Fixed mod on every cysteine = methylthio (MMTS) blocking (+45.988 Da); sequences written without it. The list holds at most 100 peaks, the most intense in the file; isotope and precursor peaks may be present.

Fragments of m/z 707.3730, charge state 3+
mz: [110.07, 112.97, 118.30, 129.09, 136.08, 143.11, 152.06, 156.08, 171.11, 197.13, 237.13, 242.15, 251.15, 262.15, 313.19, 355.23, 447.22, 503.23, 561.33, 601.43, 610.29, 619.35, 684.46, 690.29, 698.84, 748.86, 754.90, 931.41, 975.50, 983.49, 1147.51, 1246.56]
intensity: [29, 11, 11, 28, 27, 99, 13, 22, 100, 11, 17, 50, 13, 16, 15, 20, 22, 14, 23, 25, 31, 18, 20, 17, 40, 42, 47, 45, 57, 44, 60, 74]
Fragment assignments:
Imm-H: 110.07
Imm-Y: 136.08
b2: 171.11
int VH: 237.13
b3: 242.15
int HL: 251.15
b4: 313.19
int AAVI: 355.23
y4: 447.22
y5: 610.29
y13++: 748.86
y8: 931.41
y18++: 975.50
y10: 1147.51
y11: 1246.56
Sequences that fit:
1. VAAAVIVHLVTDGTYYGDQK (90%)
PTMs: none | Chemical formula: C96H150N24O30 | Calculated mass: 2119.0950 Da | From protein: Pappalysin-1 (PAPPA, Q13219) | Protein's organism: Homo sapiens | Observed mass: 2119.097 Da | Order not shown by the fragments: V1-A2, V5-V7, H8-L9, T11-D12, G13-Y15, G17-K20

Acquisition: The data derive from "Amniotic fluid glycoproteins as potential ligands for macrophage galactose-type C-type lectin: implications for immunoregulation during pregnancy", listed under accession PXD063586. Source organism: Homo sapiens. The sample: material: amniotic fluid. Digest: trypsin. The spectra were recorded on Orbitrap Exploris 480.